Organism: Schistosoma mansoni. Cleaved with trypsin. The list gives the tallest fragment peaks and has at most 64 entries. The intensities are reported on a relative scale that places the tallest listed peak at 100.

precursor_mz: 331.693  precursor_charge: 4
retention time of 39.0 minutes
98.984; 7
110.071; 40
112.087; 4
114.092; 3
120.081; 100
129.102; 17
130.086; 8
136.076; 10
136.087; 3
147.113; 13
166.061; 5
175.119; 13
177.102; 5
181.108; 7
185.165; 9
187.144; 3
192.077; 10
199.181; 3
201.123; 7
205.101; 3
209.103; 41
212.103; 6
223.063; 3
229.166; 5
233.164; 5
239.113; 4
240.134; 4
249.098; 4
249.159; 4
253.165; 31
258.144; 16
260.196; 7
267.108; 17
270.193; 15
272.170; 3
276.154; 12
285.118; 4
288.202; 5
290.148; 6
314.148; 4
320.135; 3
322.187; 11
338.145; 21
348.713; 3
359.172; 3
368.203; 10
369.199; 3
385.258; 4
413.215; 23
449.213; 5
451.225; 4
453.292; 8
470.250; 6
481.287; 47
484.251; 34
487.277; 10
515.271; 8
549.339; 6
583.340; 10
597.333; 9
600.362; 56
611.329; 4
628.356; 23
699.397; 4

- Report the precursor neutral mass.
  1322.743 Da [(m/z − 1.00728) × 4].

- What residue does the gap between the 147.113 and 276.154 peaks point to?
  The distance between the peaks is 129.041, which fits the residue mass of glutamate (E), 129.043.

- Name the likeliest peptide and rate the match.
  1) VIRPNFLAHEK: confident, 99%

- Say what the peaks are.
  110.071 Imm-H, 112.087 Imm-R-NH3, 120.081 Imm-F, 129.102 y1-H2O, 130.086 y1-NH3, 147.113 y1, 185.165 a2, 258.144 y2-H2O, 276.154 y2, 320.135 internal-AHE-H2O, 322.187 internal-LAH, 338.145 internal-AHE, 359.172 internal-PNF, 368.203 internal-RPN, 413.215 y3, 481.287 internal-IRPN, 484.251 y4, 515.271 internal-RPNF, 597.333 y5